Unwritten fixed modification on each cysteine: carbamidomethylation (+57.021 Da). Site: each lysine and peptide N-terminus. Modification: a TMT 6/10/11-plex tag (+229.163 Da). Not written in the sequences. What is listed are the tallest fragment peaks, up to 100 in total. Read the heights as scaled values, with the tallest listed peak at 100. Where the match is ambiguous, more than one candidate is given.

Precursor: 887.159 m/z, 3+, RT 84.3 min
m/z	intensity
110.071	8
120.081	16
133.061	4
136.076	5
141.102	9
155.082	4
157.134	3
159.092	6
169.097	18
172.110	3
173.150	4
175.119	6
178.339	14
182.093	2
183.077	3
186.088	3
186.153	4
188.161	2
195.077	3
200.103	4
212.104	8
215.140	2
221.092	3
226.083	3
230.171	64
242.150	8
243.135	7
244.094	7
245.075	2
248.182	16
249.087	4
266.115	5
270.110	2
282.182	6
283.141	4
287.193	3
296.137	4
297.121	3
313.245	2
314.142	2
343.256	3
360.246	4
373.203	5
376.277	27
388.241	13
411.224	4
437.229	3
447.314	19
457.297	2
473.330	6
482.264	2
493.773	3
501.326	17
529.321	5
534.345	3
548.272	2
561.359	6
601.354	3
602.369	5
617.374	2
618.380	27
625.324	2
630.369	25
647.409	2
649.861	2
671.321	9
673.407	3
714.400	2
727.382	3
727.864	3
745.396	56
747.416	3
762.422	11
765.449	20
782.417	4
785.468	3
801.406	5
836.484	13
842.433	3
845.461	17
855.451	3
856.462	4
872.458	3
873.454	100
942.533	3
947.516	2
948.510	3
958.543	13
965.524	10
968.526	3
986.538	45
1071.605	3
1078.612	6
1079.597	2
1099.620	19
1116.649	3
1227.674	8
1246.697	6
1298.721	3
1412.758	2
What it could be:
#1 GTLEDQIIQANPALEAFGNAK with an M+1 precursor (fairly high, 90%)
Explained intensity: 76%
Backbone bonds with an ion: 19 of 20
Precursor neutral mass: 2658.455 Da (M+1 peak)
Explained peaks: 120.081 F immonium; 141.102 int(PA-CO); 169.097 int(PA); 172.110 int(QA-CO); 186.088 int(AN); 200.103 int(QA); 212.104 int(NP); 215.140 int(TL); 230.171 intact tag; 242.150 int(QI); 243.135 int(LE); 244.094 int(DQ); 282.182 int(PAL); 283.141 int(ANP); 287.193 b(1); 360.246 a(2); 376.277 y(1); 388.241 b(2); 411.224 int(PALE); 447.314 y(2); 473.330 a(3); 482.264 int(PALEA); 501.326 b(3); 561.359 y(3); 601.354 y(4)-NH3; 602.369 a(4); 618.380 y(4); 630.369 b(4); 727.382 b(5)-H2O; 745.396 b(5); 765.449 y(5); 836.484 y(6); 845.461 a(6); 855.451 b(6)-H2O; 856.462 b(6)-H2O isotope; 873.454 b(6); 947.516 y(7)-H2O; 948.510 y(7)-NH3; 958.543 a(7); 965.524 y(7); 968.526 b(7)-H2O; 986.538 b(7); 1078.612 y(8); 1099.620 b(8); 1227.674 b(9); 1246.697 y(10); 1298.721 b(10); 1412.758 b(11)

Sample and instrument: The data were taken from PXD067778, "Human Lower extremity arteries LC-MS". The origin of the sample is Homo sapiens. Lower extremity artery tissue from amputations; proteins digested and TMT6-labelled, pooled, analysed by LC-MS/MS on a TripleTOF 5600 with a 95 min gradient, two repeat injections. Sample conditions: material: lower extremity artery. The proteins had been digested by trypsin. Acquisition: HCD on TripleTOF 5600.